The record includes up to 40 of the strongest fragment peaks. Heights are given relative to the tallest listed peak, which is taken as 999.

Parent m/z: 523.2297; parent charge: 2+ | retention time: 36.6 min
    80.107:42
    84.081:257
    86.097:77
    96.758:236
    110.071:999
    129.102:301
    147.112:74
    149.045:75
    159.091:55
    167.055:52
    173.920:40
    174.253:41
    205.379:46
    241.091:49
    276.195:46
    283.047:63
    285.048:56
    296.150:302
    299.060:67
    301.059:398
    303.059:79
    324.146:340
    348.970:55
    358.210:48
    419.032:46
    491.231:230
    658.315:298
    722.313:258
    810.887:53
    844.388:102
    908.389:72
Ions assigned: 147.11 -> y1 +K, 722.31 -> y8, 908.39 -> y9 +W, 324.15 -> b2 +HW, 129.10 -> y1-H2O, 358.21 -> y4-CH4SO, 658.32 -> y8-CH4SO, 296.15 -> a2, 491.23 -> precursor-CH4SO²⁺, 84.08 -> imm. K-NH3, 110.07 -> imm. H, 159.09 -> imm. W
Ranked matches: {"HWGGGEM[Oxidation]GAK": 0.90}
Modified residues: oxidation on M7
Calculated mass: 1044.4447 Da
Share of listed intensity explained: 67%
Residues whose order the peaks leave open: G3-A9

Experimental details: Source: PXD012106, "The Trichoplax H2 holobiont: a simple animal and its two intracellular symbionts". The sample was obtained from Trichoplax sp. H2. Sample conditions: material: whole animals. Digestion protease: trypsin. Fragment spectra were generated by HCD and measured on Q Exactive.